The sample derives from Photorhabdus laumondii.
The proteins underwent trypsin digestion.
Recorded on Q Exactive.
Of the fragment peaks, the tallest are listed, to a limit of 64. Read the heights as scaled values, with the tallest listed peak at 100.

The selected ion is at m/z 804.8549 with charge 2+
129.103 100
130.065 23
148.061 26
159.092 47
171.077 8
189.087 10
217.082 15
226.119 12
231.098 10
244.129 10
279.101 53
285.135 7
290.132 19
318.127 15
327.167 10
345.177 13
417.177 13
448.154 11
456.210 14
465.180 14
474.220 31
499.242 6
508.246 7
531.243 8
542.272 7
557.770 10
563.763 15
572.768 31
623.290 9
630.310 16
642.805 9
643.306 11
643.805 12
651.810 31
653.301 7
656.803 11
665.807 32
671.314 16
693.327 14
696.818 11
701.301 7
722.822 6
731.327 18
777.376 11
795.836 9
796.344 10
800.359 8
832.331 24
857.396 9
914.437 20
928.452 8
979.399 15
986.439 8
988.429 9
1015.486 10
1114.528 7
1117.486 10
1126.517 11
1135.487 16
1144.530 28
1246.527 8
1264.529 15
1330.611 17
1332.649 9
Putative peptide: TDKEGVFHTEWME
Posterior probability: 99%
Not ruled out: none
Elemental formula: C71H101N17O24S | Error: +1.6 ppm | Explained intensity: 65% | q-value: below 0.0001 | Protein: 6-phosphogluconate dehydrogenase, decarboxylating (gndA, A0A6L9JIG6) | Location: 456-468 | Observed mass: 1607.695 Da | Residues whose order the peaks leave open: T1-D2
Peaks accounted for:
| m/z | ion |
|---|---|
| 148.06 | y1 |
| 159.09 | imm(W) |
| 189.09 | a2 |
| 217.08 | b2 |
| 231.10 | internal TE |
| 244.13 | internal DK |
| 279.10 | y2 |
| 285.14 | internal FH |
| 290.13 | internal WM-28 |
| 318.13 | internal WM |
| 327.17 | b3-18 |
| 345.18 | b3 |
| 417.18 | internal TEW |
| 456.21 | b4-18 |
| 465.18 | y3 |
| 474.22 | b4 |
| 499.24 | b9-18(2+) |
| 508.25 | b9(2+) |
| 531.24 | b5 |
| 563.76 | b10-18(2+) |
| 572.77 | b10(2+) |
| 630.31 | b6 |
| 656.80 | b11-18(2+) |
| 665.81 | b11(2+) |
| 696.82 | y11(2+) |
| 731.33 | b12(2+) |
| 777.38 | b7 |
| 796.34 | parent-17(2+) |
| 832.33 | y6 |
| 914.44 | b8 |
| 979.40 | y7 |
| 1015.49 | b9 |
| 1117.49 | y9-18 |
| 1126.52 | b10-18 |
| 1135.49 | y9 |
| 1144.53 | b10 |
| 1246.53 | y10-18 |
| 1264.53 | y10 |
| 1330.61 | b11 |